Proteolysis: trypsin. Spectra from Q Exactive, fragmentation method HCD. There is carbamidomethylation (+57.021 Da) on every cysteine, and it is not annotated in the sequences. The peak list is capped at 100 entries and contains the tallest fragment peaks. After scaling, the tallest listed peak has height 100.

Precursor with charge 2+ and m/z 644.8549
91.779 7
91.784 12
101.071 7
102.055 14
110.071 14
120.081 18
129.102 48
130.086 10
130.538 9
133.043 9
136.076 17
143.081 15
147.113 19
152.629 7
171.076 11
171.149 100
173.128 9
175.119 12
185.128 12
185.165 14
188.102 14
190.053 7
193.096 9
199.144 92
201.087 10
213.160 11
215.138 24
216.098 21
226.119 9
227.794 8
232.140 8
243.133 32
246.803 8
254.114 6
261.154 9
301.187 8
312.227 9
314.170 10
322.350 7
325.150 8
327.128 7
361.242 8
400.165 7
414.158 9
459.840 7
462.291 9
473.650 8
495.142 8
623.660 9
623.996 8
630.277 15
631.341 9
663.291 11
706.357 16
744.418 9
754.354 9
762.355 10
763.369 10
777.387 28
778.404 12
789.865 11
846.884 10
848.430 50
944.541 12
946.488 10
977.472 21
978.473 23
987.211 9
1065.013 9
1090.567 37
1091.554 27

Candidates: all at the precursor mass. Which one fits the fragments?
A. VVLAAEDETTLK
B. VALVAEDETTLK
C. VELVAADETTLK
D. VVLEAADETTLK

VVLEAADETTLK, choice D.

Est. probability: 99%
Interpreted peaks:
imm(E): 102.055
y1-H2O: 129.102
y1-NH3: 130.086
y1: 147.113
a2: 171.149
b2: 199.144
b3: 312.227
internal LEA: 314.170
y3: 361.242
y4: 462.291
y6: 706.357
y7: 777.387
y8: 848.430
y9: 977.472
y9 isotope: 978.473
y10: 1090.567